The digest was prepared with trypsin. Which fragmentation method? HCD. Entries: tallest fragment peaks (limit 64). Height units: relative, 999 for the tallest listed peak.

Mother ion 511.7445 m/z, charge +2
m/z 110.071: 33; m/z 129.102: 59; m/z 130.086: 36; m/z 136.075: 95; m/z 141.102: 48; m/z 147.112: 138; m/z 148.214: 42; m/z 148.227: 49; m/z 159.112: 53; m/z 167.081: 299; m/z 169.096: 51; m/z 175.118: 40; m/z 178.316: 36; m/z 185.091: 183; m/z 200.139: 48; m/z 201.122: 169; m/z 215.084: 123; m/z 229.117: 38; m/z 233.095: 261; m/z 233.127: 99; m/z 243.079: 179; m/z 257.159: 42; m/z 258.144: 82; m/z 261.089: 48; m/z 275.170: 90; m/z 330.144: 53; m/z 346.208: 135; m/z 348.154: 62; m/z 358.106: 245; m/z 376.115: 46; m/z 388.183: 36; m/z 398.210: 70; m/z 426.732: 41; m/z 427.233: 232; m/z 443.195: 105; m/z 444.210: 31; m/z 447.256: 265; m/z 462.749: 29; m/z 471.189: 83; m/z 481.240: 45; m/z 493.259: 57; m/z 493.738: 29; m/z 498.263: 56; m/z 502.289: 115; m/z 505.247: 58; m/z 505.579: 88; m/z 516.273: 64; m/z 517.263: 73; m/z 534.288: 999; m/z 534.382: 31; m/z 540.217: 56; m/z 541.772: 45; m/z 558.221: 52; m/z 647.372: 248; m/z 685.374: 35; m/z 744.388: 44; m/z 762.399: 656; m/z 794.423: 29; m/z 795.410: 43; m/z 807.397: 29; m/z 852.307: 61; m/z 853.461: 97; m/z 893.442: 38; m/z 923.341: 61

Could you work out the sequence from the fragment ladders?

The precursor sits at m/z 511.7445 with charge 2+, so the neutral mass is 1021.474 Da.

The y series is read from the C-terminus and starts from water plus a proton (19.018):
y1 147.112: +128.094 = K
y2 275.170: +128.058 = Q
y3 346.208: +71.038 = A
y4 447.256: +101.048 = T
y5 534.288: +87.032 = S
y6 647.372: +113.084 = L/I
y7 762.399: +115.027 = D
y8 893.442: +131.043 = M
Delta mass, final y ion to intact peptide (MH+): 129.04 = E

b-ion series, N-terminus onward, starting at 1.007 (a proton):
b2 261.089: +260.082 = possibly E + M
b3 376.115: +115.026 = D

Calculated mass 1021.475 Da; matched peptide EMDLSTAQK. The mass differences alone cannot distinguish L from I.

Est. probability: 99%
What each peak is: 534.288 y5, 762.399 y7, 447.256 y4, 233.095 a2, 647.372 y6, 358.106 b3-H2O, 243.079 b2-H2O, 201.122 int(LS), 147.112 y1, 346.208 y3, 275.170 y2, 471.189 b4-H2O, 258.144 y2-NH3, 517.263 y5-NH3, 516.273 y5-H2O, 129.102 y1-H2O, 558.221 b5-H2O, 261.089 b2, 376.115 b3, 744.388 y7-H2O, 257.159 y2-H2O, 893.442 y8, 229.117 int(DL), 388.183 int(STAQ), 130.086 y1-NH3